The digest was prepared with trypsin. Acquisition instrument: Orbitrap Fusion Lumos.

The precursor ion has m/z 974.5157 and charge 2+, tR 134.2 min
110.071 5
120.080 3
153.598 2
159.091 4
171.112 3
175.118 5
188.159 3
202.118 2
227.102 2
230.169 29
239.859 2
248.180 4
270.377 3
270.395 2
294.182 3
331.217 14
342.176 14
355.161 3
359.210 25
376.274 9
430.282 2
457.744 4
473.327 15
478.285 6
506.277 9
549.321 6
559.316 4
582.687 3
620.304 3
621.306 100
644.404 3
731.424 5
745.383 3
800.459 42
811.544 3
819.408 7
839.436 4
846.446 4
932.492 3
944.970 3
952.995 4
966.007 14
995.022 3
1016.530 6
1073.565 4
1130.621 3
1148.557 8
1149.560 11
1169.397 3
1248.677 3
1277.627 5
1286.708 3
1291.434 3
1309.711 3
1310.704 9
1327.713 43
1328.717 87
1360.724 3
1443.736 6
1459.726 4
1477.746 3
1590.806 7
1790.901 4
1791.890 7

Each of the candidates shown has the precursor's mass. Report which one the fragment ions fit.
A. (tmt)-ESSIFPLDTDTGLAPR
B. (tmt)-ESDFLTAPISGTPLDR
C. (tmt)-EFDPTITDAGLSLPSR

Candidate C. The number of matched b and y ions is 2 for A, 3 for B and 11 for C.

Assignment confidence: 99%
Matched peaks: 621.306 b3, 1327.713 y13, 800.459 y8, 230.169 intact tag, 359.210 b1, 342.176 y3-NH3, 966.007 parent-NH3++, 331.217 a1, 506.277 b2, 1148.557 b8, 819.408 b5, 1016.530 y10, 478.285 a2, 175.118 y1, 559.316 y5, 932.492 b6, 1309.711 y13-H2O, 120.080 imm. F, 171.112 int GL